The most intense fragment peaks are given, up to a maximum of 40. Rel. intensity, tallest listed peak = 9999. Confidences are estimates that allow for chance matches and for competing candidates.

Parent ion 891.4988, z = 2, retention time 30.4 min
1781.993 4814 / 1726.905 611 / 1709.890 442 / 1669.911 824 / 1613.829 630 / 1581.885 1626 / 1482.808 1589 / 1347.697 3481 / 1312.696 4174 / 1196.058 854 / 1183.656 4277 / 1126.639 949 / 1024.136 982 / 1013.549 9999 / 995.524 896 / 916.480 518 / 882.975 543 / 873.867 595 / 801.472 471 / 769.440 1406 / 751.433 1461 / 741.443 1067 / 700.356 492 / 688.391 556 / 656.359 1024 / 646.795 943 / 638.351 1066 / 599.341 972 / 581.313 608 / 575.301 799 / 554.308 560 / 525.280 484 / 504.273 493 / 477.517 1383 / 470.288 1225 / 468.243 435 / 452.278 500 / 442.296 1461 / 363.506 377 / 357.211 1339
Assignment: LSVGIEGLPDIIADLEK
Reliability: 99%
Alternative assignments: nothing close
PTMs: none | Monoisotopic mass: 1780.9822 Da | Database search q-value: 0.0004 | Residues the ladder does not order: L1-S2, P9-D10, D14-K17
Peak labels: 357.211 = b4, 470.288 = b5, 504.273 = y4, 575.301 = y5, 599.341 = b6, 638.351 = b7-H2O, 656.359 = b7, 688.391 = y6, 751.433 = b8-H2O, 769.440 = b8, 801.472 = y7, 882.975 = p-NH3 2+, 995.524 = y9-H2O, 1013.549 = y9, 1126.639 = y10, 1183.656 = y11, 1312.696 = y12, 1482.808 = y14, 1581.885 = y15, 1781.993 = p

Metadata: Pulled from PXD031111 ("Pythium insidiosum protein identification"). Sample species: Pythium sp. PV So7. Recorded for this sample: strain: Pi-S; material: cell-free culture filtrate; medium: Sabouraud dextrose broth; time: 7 days; treatment: 37 °C (body temperature). Digestion: trypsin. Instrument of acquisition: Bruker Daltonics micrOTOF series.